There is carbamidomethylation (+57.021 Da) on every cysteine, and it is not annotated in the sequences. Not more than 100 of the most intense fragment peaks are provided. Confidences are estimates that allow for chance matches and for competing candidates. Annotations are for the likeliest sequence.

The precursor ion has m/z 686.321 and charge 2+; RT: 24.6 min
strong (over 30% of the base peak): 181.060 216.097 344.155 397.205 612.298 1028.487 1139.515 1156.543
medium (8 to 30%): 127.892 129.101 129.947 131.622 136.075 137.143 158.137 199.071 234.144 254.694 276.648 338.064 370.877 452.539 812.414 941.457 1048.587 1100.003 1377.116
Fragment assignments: 216.097 (b2) | 1028.487 (y9) | 1156.543 (y10) | 612.298 (y5) | 1139.515 (y10-NH3) | 397.205 (y3) | 344.155 (b3) | 812.414 (y7) | 941.457 (y8) | 234.144 (y2) | 199.071 (b2-NH3) | 129.101 (y1-H2O) | 136.075 (immonium Y)
Leading candidate: SQQSESLTNYSK
ID confidence: 99%
Other possibilities: none in contention
Chemical formula: C56H90N16O24
Calculated monoisotopic mass: 1370.6314 Da
Share of listed intensity explained: 66%
Bond coverage: 7 of 11
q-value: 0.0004
Neutral mass: 1370.627 Da
Cleavage: one end was not made by the enzyme

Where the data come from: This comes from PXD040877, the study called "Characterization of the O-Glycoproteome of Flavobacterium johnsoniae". The sample was prepared from Flavobacterium johnsoniae UW101. The sample: strain: UW101; extract: SDS-PAGE gel bands, trypsin digest. Digestion was done with trypsin. Mass spectrometer used: Orbitrap Fusion Lumos.